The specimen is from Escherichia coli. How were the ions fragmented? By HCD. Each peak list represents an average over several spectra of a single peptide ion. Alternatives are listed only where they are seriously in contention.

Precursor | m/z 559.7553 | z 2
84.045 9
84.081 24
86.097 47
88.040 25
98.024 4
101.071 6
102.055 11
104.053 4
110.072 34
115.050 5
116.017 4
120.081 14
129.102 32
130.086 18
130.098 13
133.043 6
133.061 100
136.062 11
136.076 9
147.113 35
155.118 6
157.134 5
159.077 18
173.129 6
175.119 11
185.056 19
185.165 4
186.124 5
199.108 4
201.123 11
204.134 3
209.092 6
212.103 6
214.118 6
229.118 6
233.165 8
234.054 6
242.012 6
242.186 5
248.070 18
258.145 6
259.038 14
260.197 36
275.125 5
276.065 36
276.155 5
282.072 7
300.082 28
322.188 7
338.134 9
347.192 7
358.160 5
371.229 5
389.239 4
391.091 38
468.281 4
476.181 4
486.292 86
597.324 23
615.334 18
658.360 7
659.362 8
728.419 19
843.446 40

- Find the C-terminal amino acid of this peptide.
  Lysine, K.

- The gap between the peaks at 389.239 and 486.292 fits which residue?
  Peak-to-peak difference 97.053; matches proline (P), residue mass 97.053.

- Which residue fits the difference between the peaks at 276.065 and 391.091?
  With a residue mass of 115.027, aspartate (D) matches the gap of 115.026.

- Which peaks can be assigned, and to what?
  147.113 y1, 260.197 y2, 389.239 y3, 486.292 y4, 615.334 y5, 728.419 y6, 843.446 y7, 276.065 b2, 391.091 b3, 129.102 y1-18, 130.086 y1-17, 242.186 y2-18, 371.229 y3-18, 468.281 y4-18, 597.324 y5-18, 88.040 a1, 248.070 a2, 201.123 internal DI-28, 229.118 internal DI, 358.160 internal DIE, 84.045 imm. E-18, 84.081 imm. K-17, 86.097 imm. L/I, 102.055 imm. E, 133.043 imm. C(cam)

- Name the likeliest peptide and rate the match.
  DC(cam)DIEPELK
Probability correct: 99%